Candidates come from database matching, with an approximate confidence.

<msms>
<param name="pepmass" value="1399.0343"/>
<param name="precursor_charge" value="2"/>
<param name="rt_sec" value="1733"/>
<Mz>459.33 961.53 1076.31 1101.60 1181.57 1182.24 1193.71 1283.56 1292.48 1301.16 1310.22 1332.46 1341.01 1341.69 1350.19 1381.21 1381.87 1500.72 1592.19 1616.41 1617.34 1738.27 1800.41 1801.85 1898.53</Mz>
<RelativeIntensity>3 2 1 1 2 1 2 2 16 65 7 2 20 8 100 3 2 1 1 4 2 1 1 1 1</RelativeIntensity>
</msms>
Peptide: ALEKQEAES(ph)DS(ph)EDEDEEEDVGKR
Assignment confidence: probable, 90%
Modified residues: phosphorylation on S9 and phosphorylation on S11; Monoisotopic mass: 2796.0536 Da; Mass error: +0.2 ppm; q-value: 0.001; Species: Mus musculus; Neutral mass: 2796.054 Da; Residues the ladder does not order: A1-D10, S11-E14, E16-D19, V20-R23
Fragment ions: 459.33: y4 | 961.53: y8 | 1076.31: y9 | 1616.41: y13 | 1193.71: y20-H3PO4 2+ | 1350.19: p-H3PO4 2+ | 1617.34: y13 13C

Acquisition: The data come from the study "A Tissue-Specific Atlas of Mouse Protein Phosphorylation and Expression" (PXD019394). Species of origin: Mus musculus. Sample details: run type: fraction series; material: testis; extract: phosphopeptides, SCX-IMAC enrichment; fraction: 12. Proteins were subjected to digestion with trypsin. Note that the data were acquired on LTQ Orbitrap with CID fragmentation. Fragment masses are of low resolution, good to about 0.5 m/z.